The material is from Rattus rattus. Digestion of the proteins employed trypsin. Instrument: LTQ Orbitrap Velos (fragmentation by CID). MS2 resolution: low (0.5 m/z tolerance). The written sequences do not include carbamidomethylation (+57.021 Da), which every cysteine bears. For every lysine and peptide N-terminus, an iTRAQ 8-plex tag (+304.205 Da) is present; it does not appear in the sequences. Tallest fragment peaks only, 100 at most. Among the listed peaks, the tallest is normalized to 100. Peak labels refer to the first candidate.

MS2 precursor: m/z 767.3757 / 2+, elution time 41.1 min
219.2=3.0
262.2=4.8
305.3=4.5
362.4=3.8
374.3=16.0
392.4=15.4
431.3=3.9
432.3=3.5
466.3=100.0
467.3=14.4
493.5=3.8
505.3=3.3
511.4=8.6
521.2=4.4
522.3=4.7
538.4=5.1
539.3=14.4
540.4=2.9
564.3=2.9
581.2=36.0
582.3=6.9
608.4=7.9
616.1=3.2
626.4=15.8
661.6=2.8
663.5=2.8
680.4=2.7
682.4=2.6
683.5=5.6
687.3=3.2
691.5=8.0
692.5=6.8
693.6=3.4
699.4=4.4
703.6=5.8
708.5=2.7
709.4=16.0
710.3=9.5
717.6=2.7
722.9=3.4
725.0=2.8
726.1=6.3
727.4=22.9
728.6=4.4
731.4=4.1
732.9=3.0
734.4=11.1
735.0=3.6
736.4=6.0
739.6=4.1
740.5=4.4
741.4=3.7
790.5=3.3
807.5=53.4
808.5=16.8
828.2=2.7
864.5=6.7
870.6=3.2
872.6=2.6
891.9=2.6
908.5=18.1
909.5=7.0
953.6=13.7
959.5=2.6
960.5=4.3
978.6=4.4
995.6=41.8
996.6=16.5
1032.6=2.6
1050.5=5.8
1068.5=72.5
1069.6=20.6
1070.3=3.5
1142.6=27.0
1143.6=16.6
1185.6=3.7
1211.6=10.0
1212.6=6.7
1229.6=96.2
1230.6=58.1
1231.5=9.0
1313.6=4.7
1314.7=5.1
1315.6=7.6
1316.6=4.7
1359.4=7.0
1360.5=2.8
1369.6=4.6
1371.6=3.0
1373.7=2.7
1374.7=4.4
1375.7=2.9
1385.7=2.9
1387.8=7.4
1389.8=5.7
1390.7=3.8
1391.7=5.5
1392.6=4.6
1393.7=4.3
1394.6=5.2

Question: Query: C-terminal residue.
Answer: Residue: arginine (R).

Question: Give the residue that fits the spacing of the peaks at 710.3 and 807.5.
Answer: The spacing of 97.2 matches proline (P), whose residue mass is 97.1.

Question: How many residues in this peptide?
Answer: The peptide is 10 residues long.

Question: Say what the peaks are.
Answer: 466.3 is y3 +YQR, 581.2 is y4 +D, 710.3 is y5 +E, 807.5 is y6 +P, 908.5 is y7 +T, 995.6 is y8 +S, 1142.6 is y9 +F, 392.4 is b1 +S, 539.3 is b2 +F, 626.4 is b3 +S, 727.4 is b4 +T, 953.6 is b6 +PE, 1068.5 is b7 +D, 564.3 is y4-NH3, 521.2 is b2-H2O, 608.4 is b3-H2O, 709.4 is b4-H2O, 1050.5 is b7-H2O, 511.4 is a2, 699.4 is a4, 467.3 is y3 iso1, 540.4 is b2 iso1, 582.3 is y4 iso1, 808.5 is y6 iso1, 909.5 is y7 iso1, 996.6 is y8 iso1, 1069.6 is b7 iso1, 1143.6 is y9 iso1

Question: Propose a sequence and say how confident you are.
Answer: SFSTPEDYQR
Probability correct: 0.99

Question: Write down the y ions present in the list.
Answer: y3, y4, y5, y6, y7, y8 and y9.

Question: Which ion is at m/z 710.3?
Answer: Identity of m/z 710.3: y5 - the last 5 residues (EDYQR), charge 1+.

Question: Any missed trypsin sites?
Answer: Missed cleavages: none.

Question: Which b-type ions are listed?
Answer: b1, b2, b3, b4, b6 and b7.